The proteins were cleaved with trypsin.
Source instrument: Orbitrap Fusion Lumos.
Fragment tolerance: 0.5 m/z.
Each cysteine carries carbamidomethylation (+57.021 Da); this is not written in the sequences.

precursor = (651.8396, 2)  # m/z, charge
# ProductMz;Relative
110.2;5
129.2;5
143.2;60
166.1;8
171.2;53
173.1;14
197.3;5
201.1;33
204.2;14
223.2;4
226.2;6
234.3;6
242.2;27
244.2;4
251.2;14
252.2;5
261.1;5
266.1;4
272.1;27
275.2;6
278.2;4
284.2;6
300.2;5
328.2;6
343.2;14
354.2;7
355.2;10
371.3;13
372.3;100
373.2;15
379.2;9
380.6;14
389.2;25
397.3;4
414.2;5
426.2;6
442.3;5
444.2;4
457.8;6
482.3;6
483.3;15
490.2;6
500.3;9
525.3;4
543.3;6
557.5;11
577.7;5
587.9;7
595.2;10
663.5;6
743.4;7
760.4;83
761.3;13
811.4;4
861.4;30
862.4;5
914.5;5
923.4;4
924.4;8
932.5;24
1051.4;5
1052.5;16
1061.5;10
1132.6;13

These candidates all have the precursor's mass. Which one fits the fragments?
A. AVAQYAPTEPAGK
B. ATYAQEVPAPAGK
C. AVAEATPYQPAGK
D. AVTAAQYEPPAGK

C; AVAEATPYQPAGK. b and y ions matched: 7 for A, 4 for B, 16 for C and 9 for D.

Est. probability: 99%
Peak annotations:
372.3 → y4
760.4 → y7
143.2 → a2
171.2 → b2
861.4 → y8
242.2 → b3
932.5 → y9
373.2 → y4 isotope
483.3 → y5-NH3
380.6 → y7++
343.2 → a4
204.2 → y2
1132.6 → y11
761.3 → y7 isotope
371.3 → b4
1061.5 → y10
355.2 → y4-NH3
500.3 → y5
743.4 → y7-NH3
482.3 → y5-H2O
543.3 → b6
275.2 → y3
663.5 → y6
129.2 → y1-H2O
414.2 → a5
442.3 → b5
862.4 → y8 isotope
525.3 → b6-H2O